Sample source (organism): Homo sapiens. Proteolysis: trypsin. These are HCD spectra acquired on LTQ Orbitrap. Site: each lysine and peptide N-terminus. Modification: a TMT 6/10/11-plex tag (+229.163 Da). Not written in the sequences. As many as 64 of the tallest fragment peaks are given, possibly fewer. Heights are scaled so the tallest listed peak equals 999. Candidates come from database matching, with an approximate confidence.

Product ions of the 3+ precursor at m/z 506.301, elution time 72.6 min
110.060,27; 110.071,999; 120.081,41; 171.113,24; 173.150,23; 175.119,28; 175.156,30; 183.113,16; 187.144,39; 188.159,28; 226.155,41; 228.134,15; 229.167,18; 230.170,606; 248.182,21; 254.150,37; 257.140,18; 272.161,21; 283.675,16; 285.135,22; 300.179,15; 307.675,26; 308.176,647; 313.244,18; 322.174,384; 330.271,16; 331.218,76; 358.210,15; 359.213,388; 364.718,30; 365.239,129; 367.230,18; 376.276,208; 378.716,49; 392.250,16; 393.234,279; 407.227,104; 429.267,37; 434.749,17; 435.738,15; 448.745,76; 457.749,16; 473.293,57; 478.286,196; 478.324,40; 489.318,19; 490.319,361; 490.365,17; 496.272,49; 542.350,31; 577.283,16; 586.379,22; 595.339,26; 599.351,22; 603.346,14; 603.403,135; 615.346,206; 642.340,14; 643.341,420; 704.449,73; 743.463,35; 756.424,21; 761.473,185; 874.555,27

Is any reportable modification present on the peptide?
No, none to report.

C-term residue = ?
Lysine, K.

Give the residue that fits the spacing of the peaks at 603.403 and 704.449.
Delta = 101.046; match: threonine (T) (residue mass 101.048).

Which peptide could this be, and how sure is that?
EFHLGTLNK
Reliability: near certain
Competing matches: n/a

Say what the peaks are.
* 376.276 = y1
* 490.319 = y2
* 603.403 = y3
* 704.449 = y4
* 761.473 = y5
* 874.555 = y6
* 359.213 = b1
* 643.341 = b3
* 322.174 = b3 2+
* 756.424 = b4
* 378.716 = b4 2+
* 407.227 = b5 2+
* 457.749 = b6 2+
* 473.293 = y2-NH3
* 586.379 = y3-NH3
* 743.463 = y5-H2O
* 429.267 = y6-NH3 2+
* 448.745 = b6-H2O 2+
* 331.218 = a1
* 478.286 = a2
* 615.346 = a3
* 171.113 = int LG
* 228.134 = int LN
* 254.150 = int LGT-H2O
* 257.140 = int FH-CO
* 272.161 = int LGT
* 285.135 = int FH
* 110.071 = Imm-H
* 120.081 = Imm-F
* 230.170 = whole tag